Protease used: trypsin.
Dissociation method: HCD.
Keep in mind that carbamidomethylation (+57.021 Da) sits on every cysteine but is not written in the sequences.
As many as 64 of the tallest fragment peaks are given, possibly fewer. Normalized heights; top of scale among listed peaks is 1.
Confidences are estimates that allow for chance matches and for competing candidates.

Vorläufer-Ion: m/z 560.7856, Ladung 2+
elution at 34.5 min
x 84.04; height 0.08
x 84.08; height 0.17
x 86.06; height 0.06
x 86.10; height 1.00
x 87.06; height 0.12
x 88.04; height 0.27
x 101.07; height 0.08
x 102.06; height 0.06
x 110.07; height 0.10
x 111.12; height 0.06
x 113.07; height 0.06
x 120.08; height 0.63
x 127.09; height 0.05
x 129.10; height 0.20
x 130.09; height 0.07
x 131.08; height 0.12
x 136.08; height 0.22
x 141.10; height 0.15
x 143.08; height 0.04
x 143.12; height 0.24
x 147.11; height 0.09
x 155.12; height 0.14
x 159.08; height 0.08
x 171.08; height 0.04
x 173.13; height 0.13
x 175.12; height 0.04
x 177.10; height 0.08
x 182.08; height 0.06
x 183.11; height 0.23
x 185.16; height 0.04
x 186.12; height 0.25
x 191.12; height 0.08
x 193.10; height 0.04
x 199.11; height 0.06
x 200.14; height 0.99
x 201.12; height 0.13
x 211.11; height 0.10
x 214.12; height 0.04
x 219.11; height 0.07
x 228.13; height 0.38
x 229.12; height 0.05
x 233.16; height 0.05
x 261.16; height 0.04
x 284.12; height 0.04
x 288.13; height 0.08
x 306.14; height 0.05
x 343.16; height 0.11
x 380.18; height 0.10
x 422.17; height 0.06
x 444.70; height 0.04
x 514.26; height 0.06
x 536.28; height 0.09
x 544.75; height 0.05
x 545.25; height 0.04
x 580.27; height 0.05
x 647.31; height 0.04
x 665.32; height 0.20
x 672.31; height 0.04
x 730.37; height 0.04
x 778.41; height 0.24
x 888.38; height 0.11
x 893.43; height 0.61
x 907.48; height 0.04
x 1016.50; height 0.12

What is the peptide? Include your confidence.
NLDIERPTY [0.99]

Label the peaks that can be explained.
84.04 Imm-E-H2O
86.10 Imm-L/I
87.06 a1
88.04 Imm-D
102.06 Imm-E
136.08 Imm-Y
182.08 y1
199.11 internal-PT
200.14 a2
201.12 internal-LD-CO
211.11 b2-NH3
228.13 b2
229.12 internal-LD
343.16 b3
380.18 y3
514.26 internal-DIER
536.28 y4
647.31 y5-H2O
665.32 y5
778.41 y6
893.43 y7

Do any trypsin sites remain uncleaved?
Count: 0.

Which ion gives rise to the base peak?
The ion observed at m/z 86.10 is Imm-L/I. It represents the immonium ion of leucine or isoleucine.

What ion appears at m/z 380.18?
The peak at m/z 380.18 is y3: the last 3 residues (PTY), charge 1+.